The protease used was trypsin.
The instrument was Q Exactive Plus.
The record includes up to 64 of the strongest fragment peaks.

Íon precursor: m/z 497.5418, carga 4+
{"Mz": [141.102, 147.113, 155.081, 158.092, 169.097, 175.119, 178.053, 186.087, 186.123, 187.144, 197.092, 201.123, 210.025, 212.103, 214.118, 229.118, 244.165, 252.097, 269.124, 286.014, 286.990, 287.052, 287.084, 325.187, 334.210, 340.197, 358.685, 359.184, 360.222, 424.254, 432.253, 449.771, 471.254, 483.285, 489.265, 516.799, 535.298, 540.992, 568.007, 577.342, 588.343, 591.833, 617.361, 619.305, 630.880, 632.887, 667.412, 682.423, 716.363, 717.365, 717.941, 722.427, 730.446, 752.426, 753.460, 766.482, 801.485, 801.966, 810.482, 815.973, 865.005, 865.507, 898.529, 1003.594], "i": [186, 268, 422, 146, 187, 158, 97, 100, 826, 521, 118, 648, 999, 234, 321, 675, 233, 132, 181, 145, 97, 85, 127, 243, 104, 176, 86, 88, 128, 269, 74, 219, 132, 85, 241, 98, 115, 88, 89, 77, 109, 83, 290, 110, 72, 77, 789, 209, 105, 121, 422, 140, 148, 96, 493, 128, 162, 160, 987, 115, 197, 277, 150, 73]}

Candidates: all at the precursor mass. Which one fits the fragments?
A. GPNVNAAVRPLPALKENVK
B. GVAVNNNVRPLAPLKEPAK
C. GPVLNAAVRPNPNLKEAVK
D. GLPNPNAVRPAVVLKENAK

Final answer: A, GPNVNAAVRPLPALKENVK. The matched b and y ions number 15 for A, 1 for B, 6 for C and 2 for D.

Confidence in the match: secure
Fragment matches: 810.482 is y15++, 753.460 is y14++, 717.941 is y13++, 155.081 is b2, 617.361 is y5, 147.113 is y1, 489.265 is y4, 449.771 is y8++, 682.423 is y12++, 269.124 is b3, 801.485 is y7, 801.966 is y15-NH3++, 898.529 is y8, 730.446 is y6, 471.254 is y4-H2O, 252.097 is b3-NH3, 360.222 is y3, 483.285 is y18++++, 632.887 is y11++